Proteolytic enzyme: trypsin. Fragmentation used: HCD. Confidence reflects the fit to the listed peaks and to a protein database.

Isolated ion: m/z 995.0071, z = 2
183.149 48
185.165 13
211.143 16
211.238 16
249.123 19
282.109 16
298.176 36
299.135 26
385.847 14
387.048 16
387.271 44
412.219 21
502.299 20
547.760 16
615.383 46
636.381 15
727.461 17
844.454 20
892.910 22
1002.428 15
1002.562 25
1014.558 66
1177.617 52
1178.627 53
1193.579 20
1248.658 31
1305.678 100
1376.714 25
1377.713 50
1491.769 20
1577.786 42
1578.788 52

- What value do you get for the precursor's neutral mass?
  Neutral mass = 2 × (m/z − 1.00728) = 1988.000 Da.

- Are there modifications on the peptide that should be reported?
  Modifications to report: none.

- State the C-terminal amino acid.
  R, arginine.

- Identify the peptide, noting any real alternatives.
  {"NSPLSNAGAYGLNDLDIVR": 0.99}

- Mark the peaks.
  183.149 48 int(PL-CO)
185.165 13 ?
211.143 16 int(PL)
211.238 16 ?
249.123 19 ?
282.109 16 b3-NH3
298.176 36 int(SPL)
299.135 26 b3
385.847 14 ?
387.048 16 ?
387.271 44 y3
412.219 21 b4
502.299 20 y4
547.760 16 ?
615.383 46 y5
636.381 15 ?
727.461 17 ?
844.454 20 y7
892.910 22 ?
1002.428 15 ?
1002.562 25 ?
1014.558 66 y9
1177.617 52 y10
1178.627 53 y10 M+1
1193.579 20 ?
1248.658 31 y11
1305.678 100 y12
1376.714 25 y13
1377.713 50 ?
1491.769 20 ?
1577.786 42 y15
1578.788 52 y15 M+1